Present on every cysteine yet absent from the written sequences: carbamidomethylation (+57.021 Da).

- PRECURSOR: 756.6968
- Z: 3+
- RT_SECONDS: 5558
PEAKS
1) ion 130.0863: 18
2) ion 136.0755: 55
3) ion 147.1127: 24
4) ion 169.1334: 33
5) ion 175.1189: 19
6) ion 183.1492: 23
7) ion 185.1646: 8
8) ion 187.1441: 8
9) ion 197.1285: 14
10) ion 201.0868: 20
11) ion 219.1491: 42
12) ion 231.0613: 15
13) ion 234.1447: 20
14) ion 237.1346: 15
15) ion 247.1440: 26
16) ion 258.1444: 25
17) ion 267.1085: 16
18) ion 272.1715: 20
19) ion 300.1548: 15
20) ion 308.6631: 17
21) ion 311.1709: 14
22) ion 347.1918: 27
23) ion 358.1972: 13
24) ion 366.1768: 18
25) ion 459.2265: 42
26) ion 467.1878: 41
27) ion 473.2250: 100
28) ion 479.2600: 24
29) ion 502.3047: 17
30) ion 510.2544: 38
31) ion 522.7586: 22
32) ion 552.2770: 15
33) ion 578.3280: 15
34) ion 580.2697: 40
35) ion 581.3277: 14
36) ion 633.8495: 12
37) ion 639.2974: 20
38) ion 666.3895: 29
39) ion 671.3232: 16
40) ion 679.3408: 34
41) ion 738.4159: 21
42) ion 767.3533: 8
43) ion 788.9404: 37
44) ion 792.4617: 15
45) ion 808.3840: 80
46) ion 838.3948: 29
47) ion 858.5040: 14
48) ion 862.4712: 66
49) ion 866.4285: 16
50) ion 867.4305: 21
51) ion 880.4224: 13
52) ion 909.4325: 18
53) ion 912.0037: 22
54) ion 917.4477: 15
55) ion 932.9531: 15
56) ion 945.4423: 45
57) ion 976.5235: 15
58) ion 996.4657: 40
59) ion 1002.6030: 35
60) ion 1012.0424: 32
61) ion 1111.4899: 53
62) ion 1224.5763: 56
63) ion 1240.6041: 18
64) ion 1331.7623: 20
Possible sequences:
  DDVHLVEHVLDSAAQEYAEK - almost certain
Modified residues: none | Chemical formula: C98H150N26O36 | Backbone bonds with an ion: 16 of 19 | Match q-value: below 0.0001 | Source protein: V-type proton ATPase subunit E (KK1_041161, A0A151R4Y6) | Residues: 137-156 | Taxon: Cajanus cajan
Peak annotations:
m/z 130.0863: y1-NH3
m/z 136.0755: imm(Y)
m/z 147.1127: y1
m/z 201.0868: internal AE
m/z 231.0613: b2
m/z 237.1346: internal VH
m/z 258.1444: y2-H2O
m/z 267.1085: internal EH
m/z 347.1918: y3
m/z 366.1768: internal VEH
m/z 467.1878: b4
m/z 473.2250: b8²⁺
m/z 479.2600: internal HLVE
m/z 510.2544: y4
m/z 522.7586: b9²⁺
m/z 552.2770: a5
m/z 580.2697: b5
m/z 639.2974: y5
m/z 671.3232: b12-H2O²⁺
m/z 679.3408: b6
m/z 767.3533: y6
m/z 808.3840: b7
m/z 838.3948: y7
m/z 909.4325: y8
m/z 917.4477: a8
m/z 945.4423: b8
m/z 996.4657: y9
m/z 1111.4899: y10
m/z 1224.5763: y11

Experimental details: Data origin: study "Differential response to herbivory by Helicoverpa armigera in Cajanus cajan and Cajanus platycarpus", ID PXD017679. The sample was prepared from Cajanus cajan. The sample: material: leaf. enzyme=trypsin. What were the spectra measured on? Q Exactive HF.